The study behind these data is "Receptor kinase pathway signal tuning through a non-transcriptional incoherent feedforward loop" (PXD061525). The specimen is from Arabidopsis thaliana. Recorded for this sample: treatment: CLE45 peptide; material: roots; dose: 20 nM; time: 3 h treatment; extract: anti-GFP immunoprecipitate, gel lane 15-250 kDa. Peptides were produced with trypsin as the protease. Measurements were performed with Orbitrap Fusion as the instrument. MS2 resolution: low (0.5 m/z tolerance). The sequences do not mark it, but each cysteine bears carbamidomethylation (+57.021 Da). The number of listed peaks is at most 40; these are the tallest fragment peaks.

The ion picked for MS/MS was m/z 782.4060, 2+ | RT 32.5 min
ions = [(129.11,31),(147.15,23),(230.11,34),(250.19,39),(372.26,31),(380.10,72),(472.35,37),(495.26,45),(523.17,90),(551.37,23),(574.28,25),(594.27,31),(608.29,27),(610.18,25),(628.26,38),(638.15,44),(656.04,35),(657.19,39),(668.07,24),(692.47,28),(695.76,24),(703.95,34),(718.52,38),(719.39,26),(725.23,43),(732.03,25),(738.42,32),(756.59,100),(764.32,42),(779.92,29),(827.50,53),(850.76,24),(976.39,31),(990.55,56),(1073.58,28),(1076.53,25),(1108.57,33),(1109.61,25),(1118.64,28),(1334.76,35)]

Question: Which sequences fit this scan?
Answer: TQTDKYAPAVNIDK
Reliability: secure, 99%

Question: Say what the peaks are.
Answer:
756.59  y7
990.55  y9
827.50  y8
1334.76  y12
230.11  b2
129.11  y1-H2O
976.39  b9
1118.64  y10
608.29  y11-H2O^2
732.03  y13^2
574.28  b5
668.07  y12^2
147.15  y1

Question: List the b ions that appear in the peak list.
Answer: b2, b5 and b9.